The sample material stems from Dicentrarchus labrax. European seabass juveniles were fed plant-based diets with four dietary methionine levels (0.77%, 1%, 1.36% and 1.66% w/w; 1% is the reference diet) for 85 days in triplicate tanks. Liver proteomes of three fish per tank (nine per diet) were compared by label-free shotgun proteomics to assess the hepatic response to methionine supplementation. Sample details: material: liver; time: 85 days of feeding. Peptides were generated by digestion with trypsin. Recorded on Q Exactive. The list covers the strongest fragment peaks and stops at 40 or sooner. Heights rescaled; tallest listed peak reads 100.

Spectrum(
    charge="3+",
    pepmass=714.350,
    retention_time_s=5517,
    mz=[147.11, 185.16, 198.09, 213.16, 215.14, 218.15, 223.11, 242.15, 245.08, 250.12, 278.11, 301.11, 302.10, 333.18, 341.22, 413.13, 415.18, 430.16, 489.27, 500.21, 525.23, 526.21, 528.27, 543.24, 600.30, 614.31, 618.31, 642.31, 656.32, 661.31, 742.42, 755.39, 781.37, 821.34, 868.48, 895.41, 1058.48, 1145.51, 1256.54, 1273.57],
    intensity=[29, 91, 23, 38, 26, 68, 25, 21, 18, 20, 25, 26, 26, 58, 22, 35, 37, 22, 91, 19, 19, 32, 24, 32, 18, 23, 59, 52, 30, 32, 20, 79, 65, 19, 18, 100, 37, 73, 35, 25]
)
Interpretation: IVQGDELIQSYNYEGVDAK
Estimated probability: 99%
Other candidates: none in contention
Mods: none; Matched intensity: 78%; Species: Dicentrarchus labrax; Measured neutral mass: 2140.028 Da; Order not shown by the fragments: I1-V2, G4-E6, G15-V16
Interpreted peaks: y1 147.11, y2 218.15, y3 333.18, y5 489.27, y6 618.31, y7 781.37, y8 895.41, y9 1058.48, y10 1145.51, y11 1273.57, b2 213.16, b3 341.22, b6 642.31, b7 755.39, b8 868.48, y6-H2O 600.30, y11-NH3 1256.54, a2 185.16, a6 614.31, internal-IQ 242.15, internal-DE 245.08, internal-YN-CO 250.12, internal-YN 278.11, internal-QGD 301.11, internal-GDE 302.10, internal-GDEL 415.18, internal-QGDE 430.16